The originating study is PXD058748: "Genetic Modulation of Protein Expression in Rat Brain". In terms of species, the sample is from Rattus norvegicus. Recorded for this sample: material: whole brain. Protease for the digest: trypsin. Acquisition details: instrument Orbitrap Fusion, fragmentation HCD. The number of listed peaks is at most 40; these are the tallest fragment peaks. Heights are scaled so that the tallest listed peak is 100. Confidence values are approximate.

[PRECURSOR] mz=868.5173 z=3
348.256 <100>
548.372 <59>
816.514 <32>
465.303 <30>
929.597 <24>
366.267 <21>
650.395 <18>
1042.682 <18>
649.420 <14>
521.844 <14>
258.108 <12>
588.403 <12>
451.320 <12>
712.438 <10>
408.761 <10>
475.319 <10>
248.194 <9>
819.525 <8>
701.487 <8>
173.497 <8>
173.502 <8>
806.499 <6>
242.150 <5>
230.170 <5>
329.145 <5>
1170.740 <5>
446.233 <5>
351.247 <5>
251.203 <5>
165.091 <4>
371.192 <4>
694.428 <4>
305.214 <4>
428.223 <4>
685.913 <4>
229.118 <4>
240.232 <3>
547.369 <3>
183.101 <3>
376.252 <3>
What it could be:
1) [+304.2071]-AVILDLLQEALTEAGLTPK[+304.2071]	99%
Elemental formula: C106[13C]14H205N23[15N]4O35; Cleavages seen: 12 of 18; Protein's organism: Rattus norvegicus; Residues the ladder does not order: E9-A14, G15-L16
Fragment matches: 451.320 y1+, 548.372 y2+, 649.420 y3+, 819.525 y5+, 376.252 b1+, 475.319 b2+, 588.403 b3+, 701.487 b4+, 816.514 b5+, 929.597 b6+, 1042.682 b7+, 1170.740 b8+, 348.256 a1+, 229.118 int. LD, 242.150 int. LQ, 258.108 int. QE, 329.145 int. QEA, 371.192 int. LQE, 305.214 intact tag